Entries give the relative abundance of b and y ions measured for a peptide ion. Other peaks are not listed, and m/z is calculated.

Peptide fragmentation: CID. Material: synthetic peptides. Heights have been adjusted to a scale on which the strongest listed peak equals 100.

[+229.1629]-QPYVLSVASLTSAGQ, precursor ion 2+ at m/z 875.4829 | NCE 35
463.215 75 y(5)
663.331 50 y(7)
717.413 75 b(4)
734.368 75 y(8)
830.497 75 b(5)
833.436 25 y(9)
917.529 25 b(6)
920.468 50 y(10)
1016.598 100 b(7)
1087.635 100 b(8)
1174.667 25 b(9)
1287.751 100 b(10)
1388.799 75 b(11)
1475.831 50 b(12)

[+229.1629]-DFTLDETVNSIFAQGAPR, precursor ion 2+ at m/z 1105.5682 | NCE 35
343.209 6 y(3)
345.197 14 b(1)
400.230 4 y(4)
473.759 8 y(9)^2
492.266 15 b(2)
528.289 11 y(5)
530.780 2 y(10)^2
580.315 1 y(11)^2
593.313 9 b(3)
599.326 9 y(6)
630.838 2 y(12)^2
695.360 5 y(13)^2
706.397 23 b(4)
746.394 34 y(7)
821.424 100 b(5)
859.478 11 y(8)
933.473 3 y(17)^2
946.510 22 y(9)
950.467 30 b(6)
1051.515 49 b(7)
1060.553 43 y(10)
1150.583 22 b(8)
1159.622 19 y(11)
1260.670 32 y(12)
1264.626 8 b(9)
1351.658 13 b(10)
1389.712 84 y(13)
1464.742 12 b(11)
1504.739 44 y(14)
1611.810 14 b(12)
1617.823 18 y(15)
1682.848 7 b(13)
1718.871 13 y(16)
1810.906 12 b(14)
1865.939 7 y(17)
1867.927 8 b(15)
1938.965 10 b(16)

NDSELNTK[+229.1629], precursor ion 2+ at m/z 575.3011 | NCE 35
230.077 30 b(2)
317.109 7 b(3)
376.276 75 y(1)
446.152 36 b(4)
460.766 23 y(6)^2
477.323 61 y(2)
518.280 16 y(7)^2
559.236 59 b(5)
591.366 100 y(3)
673.279 30 b(6)
704.450 61 y(4)
774.326 32 b(7)
833.493 20 y(5)
920.525 20 y(6)

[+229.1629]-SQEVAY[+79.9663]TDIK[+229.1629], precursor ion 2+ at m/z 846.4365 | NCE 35
317.202 4 b(1)
376.276 25 y(1)
445.261 10 b(2)
489.360 100 y(2)
574.303 33 b(3)
604.387 6 y(3)
673.372 29 b(4)
705.434 10 y(4)
744.409 15 b(5)
948.464 9 y(5)
987.439 9 b(6)
1019.501 26 y(6)
1088.486 3 b(7)
1118.570 21 y(7)
1203.513 86 b(8)
1247.612 2 y(8)
1316.597 16 b(9)

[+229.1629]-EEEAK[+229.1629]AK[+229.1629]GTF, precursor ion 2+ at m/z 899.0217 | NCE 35
359.213 16 b(1)
488.255 27 b(2)
523.300 5 b(5)^2
555.358 6 y(6)^2
558.819 7 b(6)^2
590.876 33 y(7)^2
617.298 39 b(3)
655.398 36 y(8)^2
681.413 36 y(4)
688.335 21 b(4)
719.919 67 y(9)^2
737.448 100 b(7)^2
752.450 54 y(5)
765.958 41 b(8)^2
816.482 63 b(9)^2
1045.593 47 b(5)
1109.708 25 y(6)
1116.630 34 b(6)
1180.745 46 y(7)
1309.788 27 y(8)
1438.831 20 y(9)
1473.888 2 b(7)

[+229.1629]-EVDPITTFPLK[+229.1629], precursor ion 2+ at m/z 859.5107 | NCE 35
359.213 16 b(1)
376.276 41 y(1)
458.281 9 b(2)
489.360 10 y(2)
524.834 2 y(7)^2
573.308 100 b(3)
586.413 64 y(3)
630.874 3 y(9)^2
670.361 4 b(4)
680.408 2 y(10)^2
733.481 18 y(4)
783.445 13 b(5)
834.529 17 y(5)
884.493 7 b(6)
935.576 14 y(6)
985.540 14 b(7)
1048.660 4 y(7)
1132.609 20 b(8)
1145.713 89 y(8)
1229.661 4 b(9)
1260.740 9 y(9)
1342.746 10 b(10)
1359.808 6 y(10)

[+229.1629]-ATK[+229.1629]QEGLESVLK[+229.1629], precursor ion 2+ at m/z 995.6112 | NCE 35
376.276 41 y(1)
402.255 1 b(2)
459.297 5 y(6)^2
489.360 28 y(2)
537.321 2 b(6)^2
552.329 1 y(8)^2
588.428 7 y(3)
616.358 2 y(9)^2
658.385 37 b(8)^2
675.460 48 y(4)
701.901 27 b(9)^2
751.435 21 b(10)^2
759.513 14 b(3)
794.987 7 y(10)^2
804.503 9 y(5)
807.977 21 b(11)^2
845.511 50 y(11)^2
887.571 26 b(4)
917.587 100 y(6)
974.608 99 y(7)
1016.614 30 b(5)
1073.635 5 b(6)
1103.651 21 y(8)
1186.720 15 b(7)
1231.710 8 y(9)
1315.762 53 b(8)
1402.794 13 b(9)
1501.863 32 b(10)
1588.967 5 y(10)
1614.947 41 b(11)
1690.015 3 y(11)